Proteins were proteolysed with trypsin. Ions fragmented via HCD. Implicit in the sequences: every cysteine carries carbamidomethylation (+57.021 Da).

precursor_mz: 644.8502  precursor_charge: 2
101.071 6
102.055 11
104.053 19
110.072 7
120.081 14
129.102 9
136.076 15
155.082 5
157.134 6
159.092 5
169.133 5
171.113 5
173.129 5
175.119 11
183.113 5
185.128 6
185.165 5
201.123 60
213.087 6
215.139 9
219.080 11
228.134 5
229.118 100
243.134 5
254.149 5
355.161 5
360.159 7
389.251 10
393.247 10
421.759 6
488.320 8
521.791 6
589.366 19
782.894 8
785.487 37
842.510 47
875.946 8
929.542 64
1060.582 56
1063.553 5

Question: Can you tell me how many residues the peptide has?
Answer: A total of 12 residues.

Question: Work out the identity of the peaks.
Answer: 229.12 = b(2), 929.54 = y(9), 201.12 = a(2), 1060.58 = y(10), 842.51 = y(8), 785.49 = y(7), 104.05 = imm. M, 589.37 = y(5), 219.08 = int MS, 102.06 = imm. E, 175.12 = y(1), 389.25 = y(3), 393.25 = y(7)^2, 215.14 = int LT, 488.32 = y(4), 360.16 = b(3), 521.79 = y(10)-H2O^2, 421.76 = y(8)^2, 254.15 = int GPV, 155.08 = int GP

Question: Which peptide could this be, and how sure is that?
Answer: VEMSGPVTVLTR
Match confidence: firm, 99%